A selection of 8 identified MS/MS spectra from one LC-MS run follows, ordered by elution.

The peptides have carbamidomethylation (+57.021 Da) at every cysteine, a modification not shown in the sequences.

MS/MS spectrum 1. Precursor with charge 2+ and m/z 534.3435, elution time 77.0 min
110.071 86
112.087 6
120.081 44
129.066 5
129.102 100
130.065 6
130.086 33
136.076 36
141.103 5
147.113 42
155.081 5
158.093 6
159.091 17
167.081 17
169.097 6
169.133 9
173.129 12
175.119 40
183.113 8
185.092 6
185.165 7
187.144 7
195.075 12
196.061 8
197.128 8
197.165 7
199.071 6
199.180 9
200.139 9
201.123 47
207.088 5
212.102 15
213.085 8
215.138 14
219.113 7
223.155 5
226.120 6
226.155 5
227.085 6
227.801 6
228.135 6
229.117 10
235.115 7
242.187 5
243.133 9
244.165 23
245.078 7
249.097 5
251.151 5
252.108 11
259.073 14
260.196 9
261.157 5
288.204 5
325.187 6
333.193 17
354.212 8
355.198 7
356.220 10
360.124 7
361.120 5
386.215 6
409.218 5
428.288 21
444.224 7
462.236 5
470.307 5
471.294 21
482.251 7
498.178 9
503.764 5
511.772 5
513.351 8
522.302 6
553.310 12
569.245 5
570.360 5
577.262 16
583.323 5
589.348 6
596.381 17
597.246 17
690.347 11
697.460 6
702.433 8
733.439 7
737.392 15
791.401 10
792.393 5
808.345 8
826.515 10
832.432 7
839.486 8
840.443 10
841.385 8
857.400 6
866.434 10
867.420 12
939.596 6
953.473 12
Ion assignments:
ion	m/z
y1 +K	147.113
y2 +P	244.165
y4 +VQ	471.294
y6 +LL	697.460
y7 +E	826.515
y8 +L	939.596
b2 +KL	242.187
y1-18	129.102
y1-17	130.086
y2-18	226.155
y3-18	354.212
y3-17	355.198
Top candidate: KLELLVQPK, 90%
PTMs: none; Molecular formula: C50H90N12O13; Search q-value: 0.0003; Protein's organism: Mus musculus; Precursor neutral mass: 1066.672 Da
Likely co-fragmented peptide: LSESQLSFR (2+, m/z 533.78): y1 175.119, b2 201.123, y3 409.218, y4 522.302, y6 737.392, y7 866.434, y8 953.473

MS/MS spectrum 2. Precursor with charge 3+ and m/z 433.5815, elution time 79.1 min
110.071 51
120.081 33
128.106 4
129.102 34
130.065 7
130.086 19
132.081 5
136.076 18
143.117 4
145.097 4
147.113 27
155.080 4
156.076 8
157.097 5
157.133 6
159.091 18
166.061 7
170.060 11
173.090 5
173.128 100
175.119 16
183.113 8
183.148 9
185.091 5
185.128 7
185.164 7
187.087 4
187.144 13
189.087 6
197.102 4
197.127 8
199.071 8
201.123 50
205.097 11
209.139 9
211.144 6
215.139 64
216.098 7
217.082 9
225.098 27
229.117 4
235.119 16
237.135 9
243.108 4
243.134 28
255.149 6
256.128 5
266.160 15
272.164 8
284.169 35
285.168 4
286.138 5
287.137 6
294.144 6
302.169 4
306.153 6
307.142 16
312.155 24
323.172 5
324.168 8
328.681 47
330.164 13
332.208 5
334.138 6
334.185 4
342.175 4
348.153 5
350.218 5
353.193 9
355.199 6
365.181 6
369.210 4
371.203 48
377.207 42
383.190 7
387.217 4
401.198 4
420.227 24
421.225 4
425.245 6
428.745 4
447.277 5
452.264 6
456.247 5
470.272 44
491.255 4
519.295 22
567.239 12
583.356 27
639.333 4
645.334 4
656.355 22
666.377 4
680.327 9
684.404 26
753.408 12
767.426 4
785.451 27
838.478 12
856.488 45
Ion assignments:
ion	m/z
y1 +K	147.113
y2 +H	284.169
y3 +S	371.203
y4 +V	470.272
y5 +L	583.356
y6 +T	684.404
y7 +T	785.451
y8 +A	856.488
y8^2+	428.745
b2 +LE	243.134
b3 +S	330.164
y1-18	129.102
y1-17	130.086
y2-18	266.160
y3-18	353.193
y4-18	452.264
y8-18	838.478
b3-18	312.155
a2	215.139
a3	302.169
VSH internal	324.168
imm. H	110.071
Top candidate: LESIATTLVSHK, 99%
PTMs: none; Molecular formula: C57H99N15O19; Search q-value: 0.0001; Protein's organism: Mus musculus; Precursor neutral mass: 1297.723 Da

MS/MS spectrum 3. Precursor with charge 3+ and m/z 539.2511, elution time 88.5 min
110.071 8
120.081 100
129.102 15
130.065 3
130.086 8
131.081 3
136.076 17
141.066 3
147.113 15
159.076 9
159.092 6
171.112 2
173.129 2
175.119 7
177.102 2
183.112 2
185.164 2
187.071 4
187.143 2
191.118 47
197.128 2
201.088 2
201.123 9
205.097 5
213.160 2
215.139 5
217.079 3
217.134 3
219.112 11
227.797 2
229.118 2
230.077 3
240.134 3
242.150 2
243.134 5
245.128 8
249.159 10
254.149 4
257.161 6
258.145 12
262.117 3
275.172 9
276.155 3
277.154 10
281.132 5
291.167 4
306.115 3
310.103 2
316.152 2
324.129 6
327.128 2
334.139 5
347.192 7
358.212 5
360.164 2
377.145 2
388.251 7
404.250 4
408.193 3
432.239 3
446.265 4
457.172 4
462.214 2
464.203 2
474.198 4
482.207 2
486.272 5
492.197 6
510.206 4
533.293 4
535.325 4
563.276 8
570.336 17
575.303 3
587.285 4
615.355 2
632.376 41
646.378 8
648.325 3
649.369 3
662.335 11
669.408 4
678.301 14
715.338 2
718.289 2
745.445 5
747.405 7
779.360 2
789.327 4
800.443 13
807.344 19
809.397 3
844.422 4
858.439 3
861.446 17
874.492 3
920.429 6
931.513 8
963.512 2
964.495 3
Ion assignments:
ion	m/z
y1 +K	147.113
y2 +E	276.155
y3 +A	347.192
y4 +V	446.265
y5 +E	575.303
y6 +S	662.335
y7 +F	809.397
y12^2+	715.338
b2 +EG	187.071
b3 +H	324.129
b4 +W	510.206
b7 +PEA	807.344
y1-18	129.102
y1-17	130.086
y2-18	258.145
b3-18	306.115
b4-18	492.197
b6-18	718.289
b7-18	789.327
a2	159.076
SEV internal	316.152
imm. H	110.071
imm. F	120.081
imm. W	159.092
Top candidate: EGHWPEAFSEVAEK, 99%
PTMs: none; Molecular formula: C73H102N18O24; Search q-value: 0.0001; Protein's organism: Mus musculus; Precursor neutral mass: 1614.731 Da
Likely co-fragmented peptide: FGEVLEISGK (2+, m/z 539.79): b2 205.097, y3 291.167, b3 334.139, y4 404.250, y5 533.293, y6 646.378, y7 745.445, y8 874.492, y9 931.513

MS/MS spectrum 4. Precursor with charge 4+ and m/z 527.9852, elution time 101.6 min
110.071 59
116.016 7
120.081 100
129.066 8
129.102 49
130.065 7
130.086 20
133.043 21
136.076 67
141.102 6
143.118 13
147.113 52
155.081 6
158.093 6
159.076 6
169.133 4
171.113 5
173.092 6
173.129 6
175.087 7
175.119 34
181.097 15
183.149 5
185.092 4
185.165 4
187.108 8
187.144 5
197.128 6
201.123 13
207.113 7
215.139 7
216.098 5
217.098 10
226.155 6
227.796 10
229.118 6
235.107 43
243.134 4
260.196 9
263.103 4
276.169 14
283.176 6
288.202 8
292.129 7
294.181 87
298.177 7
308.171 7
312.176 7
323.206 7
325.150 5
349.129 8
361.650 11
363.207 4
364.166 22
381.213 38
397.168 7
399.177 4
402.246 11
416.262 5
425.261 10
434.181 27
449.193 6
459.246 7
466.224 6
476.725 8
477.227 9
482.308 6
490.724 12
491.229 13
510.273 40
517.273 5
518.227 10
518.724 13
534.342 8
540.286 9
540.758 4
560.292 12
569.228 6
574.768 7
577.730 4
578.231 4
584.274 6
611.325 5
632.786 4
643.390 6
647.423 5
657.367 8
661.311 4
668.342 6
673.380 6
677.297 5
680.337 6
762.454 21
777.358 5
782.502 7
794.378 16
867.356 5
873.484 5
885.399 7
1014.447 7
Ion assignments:
ion	m/z
y1 +R	175.119
y2 +H	312.176
y3 +L	425.261
y4 +D	540.286
y5 +A	611.325
y6 +G	668.342
y8 +GC	885.399
y9 +E	1014.447
y11^2+ +HL	632.786
y12^2+ +G	661.311
b2 +DF	263.103
y1-17	158.093
a2	235.107
imm. H	110.071
imm. F	120.081
imm. C(cam)	133.043
imm. Y	136.076
Top candidate: DFTNYFGHLEGCGADLHR, 99%
PTMs: only the fixed ones; Molecular formula: C92H129N27O29S; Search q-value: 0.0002; Protein's organism: Mus musculus; Precursor neutral mass: 2107.912 Da
Likely co-fragmented peptide: GIHFCHDLVSLCNFHNYDNLR (5+, m/z 527.05): b2 171.113, y2 288.202, b3 308.171, y3 402.246, y4 517.273, y5 680.337, y6 794.378, b7 867.356

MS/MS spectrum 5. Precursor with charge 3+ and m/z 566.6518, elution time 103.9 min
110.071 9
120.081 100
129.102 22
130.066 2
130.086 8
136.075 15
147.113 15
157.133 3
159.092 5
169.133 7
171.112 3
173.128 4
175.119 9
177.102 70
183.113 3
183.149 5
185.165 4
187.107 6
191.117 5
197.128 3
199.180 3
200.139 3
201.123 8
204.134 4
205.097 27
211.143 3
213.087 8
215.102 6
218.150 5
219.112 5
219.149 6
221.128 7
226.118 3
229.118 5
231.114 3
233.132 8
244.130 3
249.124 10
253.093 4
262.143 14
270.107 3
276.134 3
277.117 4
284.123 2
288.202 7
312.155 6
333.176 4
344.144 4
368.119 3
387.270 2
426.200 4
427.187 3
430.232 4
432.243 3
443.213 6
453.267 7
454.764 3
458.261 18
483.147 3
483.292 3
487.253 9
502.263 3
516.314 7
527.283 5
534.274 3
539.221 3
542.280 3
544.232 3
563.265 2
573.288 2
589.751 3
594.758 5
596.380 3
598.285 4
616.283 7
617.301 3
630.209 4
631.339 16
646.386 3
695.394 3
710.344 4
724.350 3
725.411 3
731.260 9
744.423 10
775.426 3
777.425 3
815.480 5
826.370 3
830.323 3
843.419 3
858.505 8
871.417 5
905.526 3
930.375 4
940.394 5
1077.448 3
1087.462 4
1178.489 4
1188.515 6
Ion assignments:
ion	m/z
y1 +R	175.119
y2 +L	288.202
y3 +V	387.270
y4 +E	516.314
y5 +D	631.339
y6 +L	744.423
b5	483.292
b6 +L	596.380
b7 +E	725.411
Top candidate: SGKPILEGTALDEVLR, 90%
PTMs: none; Molecular formula: C74H128N20O25; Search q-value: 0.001; Protein's organism: Mus musculus; Precursor neutral mass: 1696.934 Da
Likely co-fragmented peptide: GFAFVTFDDHDSVDK (3+, m/z 567.26): y1 147.113, b2 205.097, b3 276.134, y5 563.265, y8 930.375, y9 1077.448, y10 1178.489

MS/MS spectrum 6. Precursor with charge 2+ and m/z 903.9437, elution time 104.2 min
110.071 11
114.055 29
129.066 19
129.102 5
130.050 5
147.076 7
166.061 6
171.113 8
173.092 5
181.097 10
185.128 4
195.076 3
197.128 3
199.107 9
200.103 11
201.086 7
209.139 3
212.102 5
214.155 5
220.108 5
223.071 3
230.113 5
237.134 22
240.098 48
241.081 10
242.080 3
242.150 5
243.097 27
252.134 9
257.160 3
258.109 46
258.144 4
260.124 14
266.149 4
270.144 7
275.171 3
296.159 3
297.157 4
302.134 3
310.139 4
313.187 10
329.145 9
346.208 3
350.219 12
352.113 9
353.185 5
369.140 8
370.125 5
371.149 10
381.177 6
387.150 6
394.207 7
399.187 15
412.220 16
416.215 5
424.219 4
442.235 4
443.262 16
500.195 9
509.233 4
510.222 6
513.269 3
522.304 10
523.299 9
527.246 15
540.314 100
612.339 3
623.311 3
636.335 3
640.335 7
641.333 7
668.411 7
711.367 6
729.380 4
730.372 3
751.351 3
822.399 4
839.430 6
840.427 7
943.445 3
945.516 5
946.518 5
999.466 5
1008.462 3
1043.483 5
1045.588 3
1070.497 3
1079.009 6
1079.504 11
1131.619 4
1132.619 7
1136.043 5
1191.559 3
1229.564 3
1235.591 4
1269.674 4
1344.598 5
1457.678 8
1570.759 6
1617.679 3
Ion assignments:
ion	m/z
y6	636.335
y11	1229.564
y12 +D	1344.598
y13 +L	1457.678
y14 +I	1570.759
b2 +VH	237.134
b3 +I	350.219
y1-18	129.102
a2	209.139
imm. H	110.071
Top candidate: VHILDTESFESTFGPK, 90%
PTMs: none; Molecular formula: C82H123N19O27; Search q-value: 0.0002; Protein's organism: Mus musculus; Precursor neutral mass: 1805.873 Da

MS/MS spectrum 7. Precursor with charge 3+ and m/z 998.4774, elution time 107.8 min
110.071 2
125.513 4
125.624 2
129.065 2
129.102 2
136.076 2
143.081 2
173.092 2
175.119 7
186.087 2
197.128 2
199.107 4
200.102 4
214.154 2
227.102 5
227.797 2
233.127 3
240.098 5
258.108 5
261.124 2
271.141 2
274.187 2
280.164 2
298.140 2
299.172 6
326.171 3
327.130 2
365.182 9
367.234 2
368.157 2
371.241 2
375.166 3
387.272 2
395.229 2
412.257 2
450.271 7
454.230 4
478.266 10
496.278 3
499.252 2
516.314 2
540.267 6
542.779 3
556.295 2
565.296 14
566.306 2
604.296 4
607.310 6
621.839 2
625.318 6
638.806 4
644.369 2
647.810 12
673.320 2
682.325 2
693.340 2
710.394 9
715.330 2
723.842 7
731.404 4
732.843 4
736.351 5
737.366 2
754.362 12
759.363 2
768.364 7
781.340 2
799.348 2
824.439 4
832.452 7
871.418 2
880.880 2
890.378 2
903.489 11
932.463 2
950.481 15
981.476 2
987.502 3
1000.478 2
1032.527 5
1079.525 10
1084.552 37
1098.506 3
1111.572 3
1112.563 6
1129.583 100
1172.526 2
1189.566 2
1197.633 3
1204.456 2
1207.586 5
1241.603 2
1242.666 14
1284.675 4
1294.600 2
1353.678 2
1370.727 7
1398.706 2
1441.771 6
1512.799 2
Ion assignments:
ion	m/z
y1 +R	175.119
y2 +V	274.187
y3 +P	371.241
y6 +PQN	710.394
y7 +N	824.439
y8 +Y	987.502
y9 +P	1084.552
y9^2+	542.779
y10 +I	1197.633
y11 +S	1284.675
b2 +QG	186.087
b3 +L	299.172
b4 +L	412.257
b11	1189.566
b4-17	395.229
b11-17	1172.526
b16-17^2+	890.378
imm. H	110.071
imm. Y	136.076
Top candidate: QGLLYAYHDGACCSLSIPYNPQNPVR, 90%
PTMs: only the fixed ones; Molecular formula: C131H197N37O40S2; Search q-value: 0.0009; Protein's organism: Mus musculus; Precursor neutral mass: 2992.410 Da

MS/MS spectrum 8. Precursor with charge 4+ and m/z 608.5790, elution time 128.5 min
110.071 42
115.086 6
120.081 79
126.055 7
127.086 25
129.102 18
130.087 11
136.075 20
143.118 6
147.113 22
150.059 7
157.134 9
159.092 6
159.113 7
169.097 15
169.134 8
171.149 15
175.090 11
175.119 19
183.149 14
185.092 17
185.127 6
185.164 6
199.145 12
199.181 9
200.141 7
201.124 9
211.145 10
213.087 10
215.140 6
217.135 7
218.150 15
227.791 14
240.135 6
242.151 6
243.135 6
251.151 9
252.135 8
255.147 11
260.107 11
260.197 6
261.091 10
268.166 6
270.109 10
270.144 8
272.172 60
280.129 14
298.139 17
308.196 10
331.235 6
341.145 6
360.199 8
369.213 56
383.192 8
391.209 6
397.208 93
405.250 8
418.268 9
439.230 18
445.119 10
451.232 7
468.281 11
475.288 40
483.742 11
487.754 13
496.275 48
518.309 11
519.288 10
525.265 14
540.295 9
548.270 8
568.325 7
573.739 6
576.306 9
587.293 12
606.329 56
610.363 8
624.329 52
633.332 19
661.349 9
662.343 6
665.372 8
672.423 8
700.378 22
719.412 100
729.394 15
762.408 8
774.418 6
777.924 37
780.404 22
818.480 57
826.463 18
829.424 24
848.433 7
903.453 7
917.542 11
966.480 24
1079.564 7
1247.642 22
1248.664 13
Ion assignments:
ion	m/z
y1 +R	175.119
y2 +P	272.172
y4 +WE	587.293
y5 +L	700.378
y6 +E	829.424
y7 +H	966.480
y7^2+	483.742
y8 +L	1079.564
y10 +PA	1247.642
y10^2+	624.329
y12^2+ +PL	729.394
y13^2+ +P	777.924
b2 +DP	213.087
b3 +G	270.109
b4 +L	383.192
b5 +L	496.275
b6 +H	633.332
b7 +F	780.404
b8^2+ +P	439.230
b9^2+ +P	487.754
y2-17	255.147
a2	185.092
a5	468.281
PGL internal	268.166
PPL internal	308.196
PPPL internal	405.250
ALHE internal	451.232
PGLLH internal	518.309
PGLLHF internal	665.372
imm. H	110.071
imm. F	120.081
imm. W	159.092
Top candidate: DPGLLHFPPPLPALHELWEPR, 99%
PTMs: none; Molecular formula: C117H171N29O28; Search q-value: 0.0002; Protein's organism: Mus musculus; Precursor neutral mass: 2430.287 Da

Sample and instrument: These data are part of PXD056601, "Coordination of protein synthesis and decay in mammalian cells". Species sampled: Mus musculus. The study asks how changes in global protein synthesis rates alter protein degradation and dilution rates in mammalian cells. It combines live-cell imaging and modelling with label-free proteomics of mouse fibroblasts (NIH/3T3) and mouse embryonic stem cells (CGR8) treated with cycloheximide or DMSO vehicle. Protease used: trypsin. MS/MS on Orbitrap Exploris 480, fragmentation by HCD.